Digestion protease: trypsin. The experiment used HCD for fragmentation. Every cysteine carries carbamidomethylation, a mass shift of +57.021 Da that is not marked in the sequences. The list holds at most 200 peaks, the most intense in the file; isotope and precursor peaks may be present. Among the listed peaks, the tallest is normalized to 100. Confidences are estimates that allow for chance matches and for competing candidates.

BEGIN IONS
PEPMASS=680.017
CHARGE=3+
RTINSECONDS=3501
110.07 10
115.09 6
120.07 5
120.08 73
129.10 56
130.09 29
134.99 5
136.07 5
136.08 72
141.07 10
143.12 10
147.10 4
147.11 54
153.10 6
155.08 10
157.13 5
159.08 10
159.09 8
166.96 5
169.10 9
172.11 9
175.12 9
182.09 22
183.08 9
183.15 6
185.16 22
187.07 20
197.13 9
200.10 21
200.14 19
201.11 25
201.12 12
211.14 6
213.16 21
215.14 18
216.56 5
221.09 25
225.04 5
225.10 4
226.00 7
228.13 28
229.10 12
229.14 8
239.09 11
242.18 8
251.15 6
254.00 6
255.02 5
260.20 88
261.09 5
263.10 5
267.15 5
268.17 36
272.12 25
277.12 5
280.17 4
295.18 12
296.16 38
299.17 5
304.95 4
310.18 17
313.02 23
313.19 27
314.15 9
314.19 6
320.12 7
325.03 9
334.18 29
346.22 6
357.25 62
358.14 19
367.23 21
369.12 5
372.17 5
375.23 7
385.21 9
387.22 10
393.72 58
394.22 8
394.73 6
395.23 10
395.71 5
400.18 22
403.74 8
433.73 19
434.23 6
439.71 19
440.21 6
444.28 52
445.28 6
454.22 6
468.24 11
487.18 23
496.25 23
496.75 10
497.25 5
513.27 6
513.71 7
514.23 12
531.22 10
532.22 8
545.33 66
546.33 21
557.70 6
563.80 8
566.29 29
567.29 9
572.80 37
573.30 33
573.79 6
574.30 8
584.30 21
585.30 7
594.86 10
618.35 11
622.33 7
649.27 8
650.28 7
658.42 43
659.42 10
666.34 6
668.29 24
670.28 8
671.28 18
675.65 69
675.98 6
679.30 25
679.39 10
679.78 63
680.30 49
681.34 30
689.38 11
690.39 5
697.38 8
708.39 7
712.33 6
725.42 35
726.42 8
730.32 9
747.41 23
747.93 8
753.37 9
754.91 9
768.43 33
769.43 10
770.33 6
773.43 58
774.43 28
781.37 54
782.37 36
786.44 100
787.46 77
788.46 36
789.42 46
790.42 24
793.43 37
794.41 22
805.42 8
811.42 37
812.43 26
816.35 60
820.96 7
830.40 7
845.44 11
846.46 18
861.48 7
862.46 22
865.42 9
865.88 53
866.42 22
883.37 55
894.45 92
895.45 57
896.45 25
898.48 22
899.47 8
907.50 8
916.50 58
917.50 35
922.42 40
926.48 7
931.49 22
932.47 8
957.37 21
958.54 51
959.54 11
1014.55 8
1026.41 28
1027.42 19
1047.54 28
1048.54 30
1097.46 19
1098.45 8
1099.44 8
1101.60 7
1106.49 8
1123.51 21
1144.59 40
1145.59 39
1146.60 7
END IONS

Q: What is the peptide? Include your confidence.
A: ADMNVHLLPMEELTSPLK, very high, 99%

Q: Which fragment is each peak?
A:
110.07	H immonium
129.10	y1-H2O
130.09	y1-NH3
147.11	y1
159.08	a2
187.07	b2
242.18	y2-H2O
260.20	y2
357.25	y3
358.14	internal PME
444.28	y4
445.28	y4 13C
487.18	internal PMEE
496.25	b9²⁺
496.75	b9²⁺ 13C
531.22	b5
545.33	y5
546.33	y5 13C
563.80	y10-H2O²⁺
572.80	y10²⁺
573.30	y10²⁺ 13C
658.42	y6
659.42	y6 13C
668.29	b6
753.37	a7
781.37	b7
782.37	b7 13C
787.46	y7
788.46	y7 13C
894.45	b8
895.45	b8 13C
896.45	b8 13C2
898.48	y8-H2O
899.47	y8-NH3
916.50	y8
917.50	y8 13C
926.48	y16²⁺
1047.54	y9
1048.54	y9 13C
1144.59	y10
1145.59	y10 13C
1146.60	y10 13C2

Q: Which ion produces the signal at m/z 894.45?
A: m/z 894.45 corresponds to b8, i.e. the first 8 residues (ADMNVHLL), charge 1+.

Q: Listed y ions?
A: y1, y2, y3, y4, y5, y6, y7, y8, y9, y10 and y16.

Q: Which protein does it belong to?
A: Protein phosphatase Slingshot homolog 2 (SSH2, Q76I76), residues 604 to 621.